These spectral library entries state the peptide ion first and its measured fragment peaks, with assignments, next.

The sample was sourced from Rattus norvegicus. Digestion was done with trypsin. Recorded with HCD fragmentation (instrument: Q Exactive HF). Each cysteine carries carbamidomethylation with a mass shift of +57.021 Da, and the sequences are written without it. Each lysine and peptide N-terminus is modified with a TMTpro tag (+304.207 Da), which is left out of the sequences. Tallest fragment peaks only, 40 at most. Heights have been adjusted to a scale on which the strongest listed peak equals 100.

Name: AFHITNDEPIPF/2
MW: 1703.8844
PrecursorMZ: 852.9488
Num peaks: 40
120.081 10 Imm-F
136.076 10
183.149 14 internal PI-CO
211.144 5 internal PI
216.098 6 internal TN
227.103 8 internal EP
230.170 14
251.150 6 internal HI
263.139 100 y2
285.134 5 internal FH
304.024 9
305.214 14 cleaved tag
316.695 17
330.693 89
331.124 8 internal TND
342.129 7 internal DEP
348.256 6 a1
376.251 41 b1
387.235 15
419.257 5
428.754 12
437.759 20
451.320 14
485.775 7 b6-H2O(2+)
494.780 9 b6(2+)
495.325 9 a2
523.320 80 b2
532.342 6
543.290 9 b7-H2O(2+)
543.780 8 b7-NH3(2+)
552.294 42 b7(2+)
616.815 10 b8(2+)
632.384 31 a3
660.378 86 b3
716.462 5
745.468 7 a4
773.463 15 b4
775.499 5
788.458 6
1103.580 10 b7
Confidence in the match: confident

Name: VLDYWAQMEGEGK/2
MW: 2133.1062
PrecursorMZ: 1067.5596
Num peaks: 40
120.081 35
136.076 31 Imm-Y
138.055 15
159.092 16 Imm-W
167.082 13
168.066 11
175.119 15
183.149 19
185.092 11
211.144 19
212.103 15
213.087 12
230.170 57
233.180 21
238.119 12
304.025 40
305.214 79 cleaved tag
323.225 23
376.288 36 a1
388.288 27
390.304 16
404.283 53 b1
418.299 31
428.236 19
442.275 15
451.320 100 y1
481.206 19
508.342 22 y2
514.272 29
517.367 18 b2
542.291 15
542.793 15
564.404 23
604.362 14
632.394 48 b3
767.460 12 a4
774.541 21
795.456 11 b4
825.430 12
1027.539 27
Confidence in the match: confident